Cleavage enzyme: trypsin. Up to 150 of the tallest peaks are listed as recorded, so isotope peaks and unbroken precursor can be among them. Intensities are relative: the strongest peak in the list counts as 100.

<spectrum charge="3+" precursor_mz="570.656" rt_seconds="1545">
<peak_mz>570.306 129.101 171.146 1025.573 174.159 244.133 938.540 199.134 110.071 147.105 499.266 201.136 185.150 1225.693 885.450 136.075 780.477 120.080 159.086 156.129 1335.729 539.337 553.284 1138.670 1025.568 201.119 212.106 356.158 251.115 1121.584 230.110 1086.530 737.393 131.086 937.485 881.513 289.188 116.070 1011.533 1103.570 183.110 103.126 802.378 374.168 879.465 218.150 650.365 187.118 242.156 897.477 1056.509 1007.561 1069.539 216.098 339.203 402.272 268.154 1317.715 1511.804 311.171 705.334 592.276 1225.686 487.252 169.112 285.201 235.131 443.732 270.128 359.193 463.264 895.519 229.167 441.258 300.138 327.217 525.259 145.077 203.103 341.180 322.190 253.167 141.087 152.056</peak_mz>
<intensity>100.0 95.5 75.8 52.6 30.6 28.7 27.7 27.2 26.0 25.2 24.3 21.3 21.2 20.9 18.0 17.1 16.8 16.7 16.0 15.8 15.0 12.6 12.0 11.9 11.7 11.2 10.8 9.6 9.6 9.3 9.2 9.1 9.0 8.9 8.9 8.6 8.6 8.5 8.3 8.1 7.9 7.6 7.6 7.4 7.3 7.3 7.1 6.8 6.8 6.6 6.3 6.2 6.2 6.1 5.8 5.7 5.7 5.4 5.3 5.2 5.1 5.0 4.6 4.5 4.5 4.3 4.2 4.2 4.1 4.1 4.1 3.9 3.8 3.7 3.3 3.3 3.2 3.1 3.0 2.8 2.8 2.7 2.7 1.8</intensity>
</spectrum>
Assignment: VVSAQSLSGTGALHIAAK [very strong]
Molecular formula: C74H128N22O24
Calculated mass: 1708.9472 Da
Bond coverage: 11 of 17
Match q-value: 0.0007
Peak annotations:
* 129.101 = y1-H2O+
* 1025.573 = y11+
* 938.540 = y10+
* 110.071 = imm(H)
* 1225.693 = y13+
* 780.477 = y8+
* 1335.729 = y14-H2O+
* 539.337 = y5+
* 1138.670 = y12+
* 881.513 = y9+
* 289.188 = y3+
* 374.168 = internal SAQS
* 218.150 = y2+
* 1007.561 = y11-H2O+
* 216.098 = internal GTG
* 339.203 = b4-H2O+
* 402.272 = y4+
* 1511.804 = y16+
* 359.193 = internal LSGT
* 441.258 = y9++
* 322.190 = internal ALH